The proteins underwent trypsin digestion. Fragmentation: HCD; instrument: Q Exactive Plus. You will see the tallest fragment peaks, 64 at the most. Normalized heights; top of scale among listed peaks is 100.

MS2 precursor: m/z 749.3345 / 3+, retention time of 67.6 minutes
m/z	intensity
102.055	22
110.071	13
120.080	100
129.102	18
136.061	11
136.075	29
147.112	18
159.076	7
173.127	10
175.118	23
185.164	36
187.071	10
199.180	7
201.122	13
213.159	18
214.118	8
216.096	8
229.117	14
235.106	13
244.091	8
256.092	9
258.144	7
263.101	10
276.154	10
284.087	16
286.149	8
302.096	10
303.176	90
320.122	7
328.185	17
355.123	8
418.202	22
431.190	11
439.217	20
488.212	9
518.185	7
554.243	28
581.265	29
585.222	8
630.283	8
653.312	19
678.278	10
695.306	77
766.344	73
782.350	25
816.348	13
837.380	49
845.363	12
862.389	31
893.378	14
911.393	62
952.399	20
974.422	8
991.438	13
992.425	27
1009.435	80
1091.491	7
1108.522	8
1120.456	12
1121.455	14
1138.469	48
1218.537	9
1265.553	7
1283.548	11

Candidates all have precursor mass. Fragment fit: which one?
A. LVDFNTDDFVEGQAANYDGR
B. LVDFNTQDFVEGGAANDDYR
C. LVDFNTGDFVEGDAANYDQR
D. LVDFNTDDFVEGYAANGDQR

Selected: C, LVDFNTGDFVEGDAANYDQR. b and y ions matched in the spectrum: 5 for A, 3 for B, 14 for C and 5 for D.

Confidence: 0.99
Assigned peaks: immonium E (102.055) | immonium F (120.080) | immonium Y (136.075) | internal TG (159.076) | y1 (175.118) | a2 (185.164) | internal EG (187.071) | internal VE-CO (201.122) | b2 (213.159) | internal NT (216.096) | internal VE (229.117) | internal DF-CO (235.106) | internal DQ (244.091) | internal DF (263.101) | internal EGD-H2O (284.087) | y2-NH3 (286.149) | internal EGD (302.096) | y2 (303.176) | internal GDF (320.122) | b3 (328.185) | y3 (418.202) | y4 (581.265) | y5-NH3 (678.278) | y5 (695.306) | y6 (766.344) | y7 (837.380) | b8-NH3 (845.363) | b8 (862.389) | y8 (952.399) | b9-H2O (991.438) | b9-NH3 (992.425) | y9 (1009.435) | b10-NH3 (1091.491) | b10 (1108.522) | y10-H2O (1120.456) | y10-H2O+i (1121.455) | y10 (1138.469)